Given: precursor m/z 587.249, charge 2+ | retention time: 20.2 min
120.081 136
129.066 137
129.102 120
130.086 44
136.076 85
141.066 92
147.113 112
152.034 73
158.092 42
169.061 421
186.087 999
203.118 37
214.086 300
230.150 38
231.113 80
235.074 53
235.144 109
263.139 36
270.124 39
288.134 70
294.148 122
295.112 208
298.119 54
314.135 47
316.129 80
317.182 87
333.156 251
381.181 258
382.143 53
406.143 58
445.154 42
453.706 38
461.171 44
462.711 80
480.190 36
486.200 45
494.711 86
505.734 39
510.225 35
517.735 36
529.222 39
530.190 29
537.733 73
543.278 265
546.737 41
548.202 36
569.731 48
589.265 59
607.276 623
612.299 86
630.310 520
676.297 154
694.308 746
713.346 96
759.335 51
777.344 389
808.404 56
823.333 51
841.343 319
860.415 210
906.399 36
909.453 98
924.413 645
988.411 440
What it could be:
1. GQFM[Oxidation]SPESM[Oxidation]K (prob. 0.99)
Intensity explained: 77%; Backbone bonds with an ion: 8 of 9; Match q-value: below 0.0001
Matched peaks: 120.081 (immonium F), 129.102 (y1-H2O), 130.086 (y1-NH3), 147.113 (y1), 158.092 (a2), 169.061 (b2-NH3), 186.087 (b2), 230.150 (y2-CH4SO), 235.074 (int M[Oxidation]S), 294.148 (y2), 295.112 (int FM[Oxidation]), 314.135 (int SPE), 316.129 (b3-NH3), 317.182 (y3-CH4SO), 333.156 (b3), 381.181 (y3), 382.143 (int FM[Oxidation]S), 461.171 (int M[Oxidation]SPE), 462.711 (y8-CH4SO^2+), 480.190 (b4), 486.200 (y8-NH3^2+), 494.711 (y8^2+), 510.225 (y4), 543.278 (y5-CH4SO), 589.265 (y5-H2O), 607.276 (y5), 630.310 (y6-CH4SO), 676.297 (y6-H2O), 694.308 (y6), 777.344 (y7-CH4SO), 823.333 (y7-H2O), 841.343 (y7), 924.413 (y8-CH4SO), 988.411 (y8)

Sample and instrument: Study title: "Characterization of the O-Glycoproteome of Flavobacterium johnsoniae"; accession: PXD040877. The sample was prepared from Flavobacterium johnsoniae UW101. Protein cleavage by trypsin. Acquisition was done on Orbitrap Fusion Lumos.